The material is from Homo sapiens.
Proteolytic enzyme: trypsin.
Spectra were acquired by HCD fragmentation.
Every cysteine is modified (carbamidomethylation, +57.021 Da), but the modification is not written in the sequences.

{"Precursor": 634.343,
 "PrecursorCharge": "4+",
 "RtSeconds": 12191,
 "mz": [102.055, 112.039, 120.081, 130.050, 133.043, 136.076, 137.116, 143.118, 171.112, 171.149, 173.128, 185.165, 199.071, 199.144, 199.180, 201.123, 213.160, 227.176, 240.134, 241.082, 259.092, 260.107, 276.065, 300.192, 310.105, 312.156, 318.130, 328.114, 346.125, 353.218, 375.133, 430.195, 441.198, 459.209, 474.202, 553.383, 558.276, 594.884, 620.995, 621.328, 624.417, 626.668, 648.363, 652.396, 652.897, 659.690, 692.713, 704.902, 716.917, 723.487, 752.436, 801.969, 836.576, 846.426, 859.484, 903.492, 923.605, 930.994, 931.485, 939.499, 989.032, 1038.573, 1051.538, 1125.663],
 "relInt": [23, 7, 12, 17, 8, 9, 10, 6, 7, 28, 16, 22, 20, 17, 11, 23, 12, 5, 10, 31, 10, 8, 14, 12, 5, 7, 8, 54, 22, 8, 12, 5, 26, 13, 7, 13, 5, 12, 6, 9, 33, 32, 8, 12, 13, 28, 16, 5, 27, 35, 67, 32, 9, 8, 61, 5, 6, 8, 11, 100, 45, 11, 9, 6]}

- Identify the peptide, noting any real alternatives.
  (ac)-SESLVVCDVAEDLVEKLRKFR
Posterior probability: 99%

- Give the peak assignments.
  102.055: a1
120.081: immonium F
130.050: b1
133.043: immonium C(cam)
143.118: internal-VA-CO
171.112: internal-VA
171.149: internal-VV-CO
173.128: internal-SL-CO
185.165: internal-LV-CO
199.144: internal-VV
201.123: internal-SL
213.160: internal-LV
241.082: b2-H2O
259.092: b2
260.107: internal-VC
276.065: internal-CD
300.192: internal-SLV
318.130: a3
328.114: b3-H2O
346.125: b3
375.133: internal-VCD
441.198: b4-H2O
459.209: b4
474.202: internal-VVCD
558.276: b5
594.884: y9 2+
626.668: y15 3+
652.396: y10 2+
652.897: y10 2+ isotope
659.690: y16 3+
692.713: y17 3+
716.917: y11 2+
752.436: y12 2+
801.969: y13 2+
859.484: y14 2+
930.994: y15-NH3 2+
939.499: y15 2+
989.032: y16 2+
1038.573: y17 2+

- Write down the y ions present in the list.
  y9, y10, y11, y12, y13, y14, y15, y16 and y17.

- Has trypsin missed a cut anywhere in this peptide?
  After K16, R18 and K19; 3 in total.

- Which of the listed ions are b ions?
  b1, b2, b3, b4 and b5.